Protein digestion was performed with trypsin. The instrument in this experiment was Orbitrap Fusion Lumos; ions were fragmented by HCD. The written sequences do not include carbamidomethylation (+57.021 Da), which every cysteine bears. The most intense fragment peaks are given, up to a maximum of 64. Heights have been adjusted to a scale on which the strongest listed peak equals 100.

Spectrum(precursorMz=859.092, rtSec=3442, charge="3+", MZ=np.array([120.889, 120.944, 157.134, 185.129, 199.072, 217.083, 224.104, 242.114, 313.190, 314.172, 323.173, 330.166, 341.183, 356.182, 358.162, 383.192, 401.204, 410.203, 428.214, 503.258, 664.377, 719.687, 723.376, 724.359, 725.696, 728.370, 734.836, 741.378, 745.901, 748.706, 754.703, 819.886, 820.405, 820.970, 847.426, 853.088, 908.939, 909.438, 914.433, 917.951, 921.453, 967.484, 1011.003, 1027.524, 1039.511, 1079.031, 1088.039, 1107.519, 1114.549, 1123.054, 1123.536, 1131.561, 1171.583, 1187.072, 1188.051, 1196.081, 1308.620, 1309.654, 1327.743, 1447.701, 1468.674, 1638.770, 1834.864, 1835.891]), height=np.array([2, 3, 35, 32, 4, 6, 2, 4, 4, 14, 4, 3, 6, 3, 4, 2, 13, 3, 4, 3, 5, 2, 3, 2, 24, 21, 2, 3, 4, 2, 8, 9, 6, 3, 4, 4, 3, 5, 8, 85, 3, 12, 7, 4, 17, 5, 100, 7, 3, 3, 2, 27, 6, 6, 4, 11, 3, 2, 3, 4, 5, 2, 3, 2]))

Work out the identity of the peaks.
y5+: 503.258
y7+: 728.370
y9+: 914.433
y10+: 1027.524
y11+: 1114.549
y12+: 1171.583
y13+: 1308.620
y14+: 1468.674
y14++: 734.836
y16+: 1638.770
y16++: 819.886
y18++: 917.951
y19++: 967.484
y20++: 1011.003
y21++: 1039.511
y22++: 1088.039
y23++: 1131.561
y23+++: 754.703
y24++: 1196.081
b2+: 185.129
b3+: 314.172
b4+: 401.204
b8+: 741.378
y18-H2O++: 908.939
y18-NH3++: 909.438
y22-H2O++: 1079.031
y23-NH3++: 1123.054
y24-H2O++: 1187.072
b4-H2O+: 383.192
b8-H2O+: 723.376
a2+: 157.134
parent-H2O+++: 853.088
internal ES-H2O: 199.072
internal ES: 217.083
internal SPG-H2O: 224.104
internal SPG: 242.114
internal LES: 330.166
internal PGSV: 341.183

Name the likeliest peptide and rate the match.
ALESPGSVPVGICHGSLGEPQGNQGK
Reliability: 99%